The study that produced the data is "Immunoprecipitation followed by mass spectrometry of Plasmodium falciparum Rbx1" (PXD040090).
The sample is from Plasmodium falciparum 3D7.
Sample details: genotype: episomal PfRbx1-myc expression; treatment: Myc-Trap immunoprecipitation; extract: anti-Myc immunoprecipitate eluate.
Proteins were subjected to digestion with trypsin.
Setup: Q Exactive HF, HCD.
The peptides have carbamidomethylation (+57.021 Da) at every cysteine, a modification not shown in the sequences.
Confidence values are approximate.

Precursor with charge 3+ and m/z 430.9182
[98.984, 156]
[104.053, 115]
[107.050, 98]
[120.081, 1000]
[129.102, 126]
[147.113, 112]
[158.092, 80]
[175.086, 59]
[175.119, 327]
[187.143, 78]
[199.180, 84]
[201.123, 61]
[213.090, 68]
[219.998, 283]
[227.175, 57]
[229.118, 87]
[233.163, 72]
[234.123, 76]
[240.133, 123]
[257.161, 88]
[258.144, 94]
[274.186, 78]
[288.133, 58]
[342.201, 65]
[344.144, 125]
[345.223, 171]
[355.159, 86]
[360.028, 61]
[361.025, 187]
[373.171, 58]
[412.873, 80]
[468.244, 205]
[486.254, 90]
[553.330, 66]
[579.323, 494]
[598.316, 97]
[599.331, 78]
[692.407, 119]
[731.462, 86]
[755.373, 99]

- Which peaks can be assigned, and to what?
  {"175.119": "y1+", "274.186": "y2+", "345.223": "y3+", "579.323": "y5+", "692.407": "y6+", "258.144": "b2+", "373.171": "b3+", "486.254": "b4+", "158.092": "y1-NH3+", "257.161": "y2-NH3+", "240.133": "b2-H2O+", "355.159": "b3-H2O+", "468.244": "b4-H2O+", "199.180": "internal LI-CO", "201.123": "internal DL-CO", "227.175": "internal LI", "229.118": "internal DL", "342.201": "internal DLI", "120.081": "immonium F"}

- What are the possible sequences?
  EKDLILFSAVR
ID confidence: 0.99

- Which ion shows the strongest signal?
  m/z 120.081 represents immonium F, namely the immonium ion of phenylalanine.

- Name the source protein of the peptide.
  Erythrocyte membrane-associated antigen (PF3D7_0703500, Q8IC35), residues 2143 to 2153.